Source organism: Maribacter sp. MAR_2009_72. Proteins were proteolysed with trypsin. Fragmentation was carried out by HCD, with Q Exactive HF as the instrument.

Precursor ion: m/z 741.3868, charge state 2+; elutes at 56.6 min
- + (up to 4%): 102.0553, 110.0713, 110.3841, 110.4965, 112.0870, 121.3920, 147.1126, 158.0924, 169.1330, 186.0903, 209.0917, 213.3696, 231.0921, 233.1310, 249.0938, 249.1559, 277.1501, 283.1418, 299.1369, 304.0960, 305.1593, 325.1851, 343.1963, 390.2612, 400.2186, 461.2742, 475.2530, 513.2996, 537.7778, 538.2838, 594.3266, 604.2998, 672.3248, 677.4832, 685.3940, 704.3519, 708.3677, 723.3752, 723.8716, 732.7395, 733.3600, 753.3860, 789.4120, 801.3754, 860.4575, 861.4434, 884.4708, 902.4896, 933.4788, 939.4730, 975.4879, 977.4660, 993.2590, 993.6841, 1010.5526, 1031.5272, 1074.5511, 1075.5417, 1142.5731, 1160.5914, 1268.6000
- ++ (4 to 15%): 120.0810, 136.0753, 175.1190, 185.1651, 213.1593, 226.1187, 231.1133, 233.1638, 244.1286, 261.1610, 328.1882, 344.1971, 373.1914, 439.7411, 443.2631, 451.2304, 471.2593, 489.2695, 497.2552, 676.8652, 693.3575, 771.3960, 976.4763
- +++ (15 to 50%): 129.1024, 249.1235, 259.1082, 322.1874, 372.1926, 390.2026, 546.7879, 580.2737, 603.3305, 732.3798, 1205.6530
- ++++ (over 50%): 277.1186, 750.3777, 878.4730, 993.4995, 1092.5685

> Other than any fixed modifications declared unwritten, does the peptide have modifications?
The answer is no.

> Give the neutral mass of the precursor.
1480.759 Da, found by subtracting 1.00728 from the m/z and multiplying the difference by 2.

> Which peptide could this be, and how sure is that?
EFLVDKGIEEFR 0.99

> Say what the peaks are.
a1	102.0553
Imm-R-17	112.0870
Imm-F	120.0810
y1-17	158.0924
y1	175.1190
int(LV-28)	185.1651
int(LV)	213.1593
int(FL-28)	233.1638
int(DK)	244.1286
a2	249.1235
b2-18	259.1082
int(FL)	261.1610
b2	277.1186
y2-17	305.1593
y2	322.1874
int(LVD)	328.1882
int(VDK)	343.1963
b3-18	372.1926
b3	390.2026
int(VDKG)	400.2186
y7^2	439.7411
y3	451.2304
a4	461.2742
b4-18	471.2593
int(FLVD)	475.2530
b4	489.2695
y8^2	497.2552
y9-18^2	537.7778
y9-18^2 isotope	538.2838
y9^2	546.7879
y4	580.2737
y10-18^2	594.3266
y10^2	603.3305
b5	604.2998
y11^2	676.8652
y5	693.3575
y6	750.3777
b7	789.4120
y7-18	860.4575
y7-17	861.4434
y7	878.4730
y8-18	975.4879
y8-17	976.4763
y8	993.4995
y9-18	1074.5511
y9-17	1075.5417
y9	1092.5685
b10-18	1142.5731
b10	1160.5914
y10	1205.6530

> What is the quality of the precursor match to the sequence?
Error in ppm: +1.9 (calculated m/z 741.3854).

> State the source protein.
Outer membrane protein OmpA (SAMN05192545_3571, A0ABY0UYE1, Maribacter dokdonensis), residues 403 to 414 (not unique: other genes encoding it, 3).

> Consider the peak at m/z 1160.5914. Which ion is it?
m/z 1160.5914, ion b10, the first 10 residues (EFLVDKGIEE), charge 1+.

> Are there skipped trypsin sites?
1, namely after K6.